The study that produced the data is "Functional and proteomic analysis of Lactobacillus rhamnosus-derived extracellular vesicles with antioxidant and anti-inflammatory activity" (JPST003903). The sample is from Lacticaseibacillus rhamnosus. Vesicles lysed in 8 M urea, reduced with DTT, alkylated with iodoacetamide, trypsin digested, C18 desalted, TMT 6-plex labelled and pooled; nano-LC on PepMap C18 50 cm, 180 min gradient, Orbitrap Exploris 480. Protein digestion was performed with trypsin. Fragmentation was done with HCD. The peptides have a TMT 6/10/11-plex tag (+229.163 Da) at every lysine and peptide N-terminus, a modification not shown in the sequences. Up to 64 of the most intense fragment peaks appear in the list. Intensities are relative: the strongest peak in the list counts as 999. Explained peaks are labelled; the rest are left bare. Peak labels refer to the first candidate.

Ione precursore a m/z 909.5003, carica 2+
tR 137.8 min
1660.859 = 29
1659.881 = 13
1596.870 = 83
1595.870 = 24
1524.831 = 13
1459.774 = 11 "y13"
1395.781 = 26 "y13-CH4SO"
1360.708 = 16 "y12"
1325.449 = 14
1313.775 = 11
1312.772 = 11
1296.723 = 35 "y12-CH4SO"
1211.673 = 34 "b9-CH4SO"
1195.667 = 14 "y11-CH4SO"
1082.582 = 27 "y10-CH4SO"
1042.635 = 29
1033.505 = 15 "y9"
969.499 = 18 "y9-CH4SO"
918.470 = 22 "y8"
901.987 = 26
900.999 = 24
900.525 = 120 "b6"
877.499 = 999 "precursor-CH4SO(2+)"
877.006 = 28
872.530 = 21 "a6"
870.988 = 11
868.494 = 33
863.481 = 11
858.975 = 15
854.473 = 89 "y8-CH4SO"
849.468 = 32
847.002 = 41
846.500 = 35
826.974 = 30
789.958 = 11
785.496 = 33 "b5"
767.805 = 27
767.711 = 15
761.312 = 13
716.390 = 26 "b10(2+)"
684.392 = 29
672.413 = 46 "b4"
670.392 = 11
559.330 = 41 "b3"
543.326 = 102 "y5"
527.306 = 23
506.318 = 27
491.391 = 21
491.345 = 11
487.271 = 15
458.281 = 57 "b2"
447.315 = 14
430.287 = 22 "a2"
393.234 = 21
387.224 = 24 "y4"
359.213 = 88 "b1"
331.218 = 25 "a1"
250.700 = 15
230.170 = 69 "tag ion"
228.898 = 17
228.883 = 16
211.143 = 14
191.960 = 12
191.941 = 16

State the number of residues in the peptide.
Residues: 14.

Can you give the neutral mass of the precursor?
The value is 1816.986 Da, the product of (m/z − 1.00728) and 2.

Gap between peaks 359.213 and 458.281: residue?
The match is valine (V): gap 99.068, residue mass 99.068.

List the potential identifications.
EVTLLDM(ox)IDRPLGT - secure

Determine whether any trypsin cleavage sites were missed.
There are none.

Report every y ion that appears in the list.
y4, y5, y8, y9, y12 and y13.